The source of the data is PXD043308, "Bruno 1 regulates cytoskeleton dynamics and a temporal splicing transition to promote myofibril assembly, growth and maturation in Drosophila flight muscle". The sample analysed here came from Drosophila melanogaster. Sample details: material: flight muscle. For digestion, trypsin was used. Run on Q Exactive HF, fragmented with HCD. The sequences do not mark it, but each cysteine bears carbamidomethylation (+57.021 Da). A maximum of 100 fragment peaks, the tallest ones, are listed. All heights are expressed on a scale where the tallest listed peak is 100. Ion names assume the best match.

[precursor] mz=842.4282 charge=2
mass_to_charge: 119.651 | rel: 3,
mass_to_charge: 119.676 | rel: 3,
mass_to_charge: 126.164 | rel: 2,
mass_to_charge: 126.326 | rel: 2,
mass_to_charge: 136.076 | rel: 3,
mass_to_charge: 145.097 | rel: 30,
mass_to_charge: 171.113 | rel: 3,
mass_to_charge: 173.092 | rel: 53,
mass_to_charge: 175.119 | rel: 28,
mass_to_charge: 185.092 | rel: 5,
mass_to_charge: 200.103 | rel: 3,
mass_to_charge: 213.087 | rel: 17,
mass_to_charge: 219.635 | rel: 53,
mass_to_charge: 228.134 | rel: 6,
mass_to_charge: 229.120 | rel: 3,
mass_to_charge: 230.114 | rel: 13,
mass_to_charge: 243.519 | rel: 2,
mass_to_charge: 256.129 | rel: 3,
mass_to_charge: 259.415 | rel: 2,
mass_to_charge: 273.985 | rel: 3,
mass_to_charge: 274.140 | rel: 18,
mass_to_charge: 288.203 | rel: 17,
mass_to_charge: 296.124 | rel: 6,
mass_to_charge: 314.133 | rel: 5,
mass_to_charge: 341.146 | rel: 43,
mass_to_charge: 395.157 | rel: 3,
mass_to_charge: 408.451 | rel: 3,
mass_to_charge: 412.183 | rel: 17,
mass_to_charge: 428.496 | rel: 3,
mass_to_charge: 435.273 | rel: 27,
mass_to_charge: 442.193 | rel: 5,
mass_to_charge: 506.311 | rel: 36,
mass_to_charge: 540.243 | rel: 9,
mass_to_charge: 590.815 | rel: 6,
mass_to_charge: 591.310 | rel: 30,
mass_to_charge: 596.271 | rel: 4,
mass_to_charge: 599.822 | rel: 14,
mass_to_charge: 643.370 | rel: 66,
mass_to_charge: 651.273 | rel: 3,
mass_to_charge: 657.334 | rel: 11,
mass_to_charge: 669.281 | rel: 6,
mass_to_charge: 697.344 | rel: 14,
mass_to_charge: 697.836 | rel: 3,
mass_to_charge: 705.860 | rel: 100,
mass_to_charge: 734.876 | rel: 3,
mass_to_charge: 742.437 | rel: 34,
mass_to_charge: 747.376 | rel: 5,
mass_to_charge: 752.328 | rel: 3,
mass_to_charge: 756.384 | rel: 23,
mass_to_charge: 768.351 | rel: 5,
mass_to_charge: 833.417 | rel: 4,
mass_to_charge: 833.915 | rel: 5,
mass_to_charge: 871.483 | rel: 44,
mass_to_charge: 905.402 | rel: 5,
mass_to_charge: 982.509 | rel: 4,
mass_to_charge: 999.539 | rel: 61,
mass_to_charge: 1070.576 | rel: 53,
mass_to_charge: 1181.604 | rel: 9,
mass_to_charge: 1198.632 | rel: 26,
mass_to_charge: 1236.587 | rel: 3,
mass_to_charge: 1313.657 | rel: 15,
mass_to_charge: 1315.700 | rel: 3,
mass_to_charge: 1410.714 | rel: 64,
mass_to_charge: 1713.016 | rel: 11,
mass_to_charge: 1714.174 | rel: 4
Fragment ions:
* 145.097 = a2
* 173.092 = b2
* 175.119 = y1
* 185.092 = int PD-CO
* 200.103 = int QA
* 213.087 = int PD
* 229.120 = int EV
* 256.129 = b3-H2O
* 274.140 = b3
* 288.203 = y2
* 296.124 = int TPD-H2O
* 314.133 = int TPD
* 341.146 = int PDQ
* 412.183 = int PDQA
* 435.273 = y3
* 442.193 = int TPDQ
* 506.311 = y4
* 540.243 = int PDQAQ
* 590.815 = y10-H2O(2+)
* 591.310 = y10-NH3(2+)
* 596.271 = b6-H2O
* 599.822 = y10(2+)
* 643.370 = y5
* 657.334 = y11(2+)
* 669.281 = int PDQAQE
* 697.344 = y12-NH3(2+)
* 705.860 = y12(2+)
* 742.437 = y6
* 747.376 = y13-H2O(2+)
* 756.384 = y13(2+)
* 833.417 = prec-H2O(2+)
* 833.915 = prec-NH3(2+)
* 871.483 = y7
* 982.509 = y8-NH3
* 999.539 = y8
* 1070.576 = y9
* 1181.604 = y10-NH3
* 1198.632 = y10
* 1313.657 = y11
* 1410.714 = y12
Best match: TATPDQAQEVHAFLR (0.99)
Molecular formula: C73H114N22O24 | Precursor mass error: +2.5 ppm | Share of listed intensity explained: 86% | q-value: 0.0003 | Specificity: one end was not made by the enzyme